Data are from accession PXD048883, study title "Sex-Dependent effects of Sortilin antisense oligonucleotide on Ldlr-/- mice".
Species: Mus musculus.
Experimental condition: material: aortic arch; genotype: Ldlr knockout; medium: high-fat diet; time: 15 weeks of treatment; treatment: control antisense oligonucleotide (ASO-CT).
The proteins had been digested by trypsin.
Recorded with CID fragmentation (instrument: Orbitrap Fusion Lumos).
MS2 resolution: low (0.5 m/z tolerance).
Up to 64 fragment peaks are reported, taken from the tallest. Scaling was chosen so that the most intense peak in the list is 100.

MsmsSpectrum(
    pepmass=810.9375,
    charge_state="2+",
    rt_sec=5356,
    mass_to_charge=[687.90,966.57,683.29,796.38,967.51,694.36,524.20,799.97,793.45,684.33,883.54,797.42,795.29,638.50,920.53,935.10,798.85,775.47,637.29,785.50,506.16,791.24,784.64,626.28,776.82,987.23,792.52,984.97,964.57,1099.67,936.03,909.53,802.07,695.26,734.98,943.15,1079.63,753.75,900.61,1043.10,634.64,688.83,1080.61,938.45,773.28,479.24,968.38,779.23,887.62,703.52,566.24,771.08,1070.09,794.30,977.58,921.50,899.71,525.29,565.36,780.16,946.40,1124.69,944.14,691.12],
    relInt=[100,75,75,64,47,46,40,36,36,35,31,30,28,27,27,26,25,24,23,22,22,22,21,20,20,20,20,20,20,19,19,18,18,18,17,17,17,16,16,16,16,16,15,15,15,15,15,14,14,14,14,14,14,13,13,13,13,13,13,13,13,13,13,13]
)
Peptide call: EPVTDIGLLGFFQGK - very strong
Modifications: none
Theoretical neutral mass: 1619.8559 Da
Source protein: Isochorismatase domain-containing protein 2B (Isoc2b, Q9DCC7)
Precursor neutral mass: 1619.860 Da
Annotated peaks:
mz,ion
966.57,y9
683.29,y6
796.38,y7
967.51,y9 M+1
694.36,b7-H2O
524.20,b5-H2O
684.33,y6 M+1
797.42,y7 M+1
920.53,b9-H2O
637.29,b6-H2O
626.28,y5
909.53,y8
802.07,precursor-H2O++
695.26,b7-H2O M+1
1079.63,y10
938.45,b9
479.24,y4
977.58,b10-H2O
921.50,b9-H2O M+1
525.29,b5-H2O M+1